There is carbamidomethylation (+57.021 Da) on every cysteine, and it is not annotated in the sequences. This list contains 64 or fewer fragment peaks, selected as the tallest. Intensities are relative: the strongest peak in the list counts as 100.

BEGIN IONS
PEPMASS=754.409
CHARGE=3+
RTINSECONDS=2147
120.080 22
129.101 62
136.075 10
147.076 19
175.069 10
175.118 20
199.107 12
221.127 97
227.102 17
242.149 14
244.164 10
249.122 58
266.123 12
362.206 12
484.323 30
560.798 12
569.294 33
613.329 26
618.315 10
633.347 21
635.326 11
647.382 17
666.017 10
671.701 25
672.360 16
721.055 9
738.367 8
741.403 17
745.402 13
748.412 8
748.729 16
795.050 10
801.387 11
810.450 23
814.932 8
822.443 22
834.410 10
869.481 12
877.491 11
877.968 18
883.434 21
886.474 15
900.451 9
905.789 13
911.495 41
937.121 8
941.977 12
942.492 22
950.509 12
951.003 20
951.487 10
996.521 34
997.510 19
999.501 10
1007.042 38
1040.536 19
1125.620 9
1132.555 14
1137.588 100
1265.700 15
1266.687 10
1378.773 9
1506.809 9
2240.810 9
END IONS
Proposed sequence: unidentified
Observed mass: 2260.205 Da

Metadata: The proteins were cleaved with trypsin. Instrument: Orbitrap Exploris 480 (fragmentation by HCD).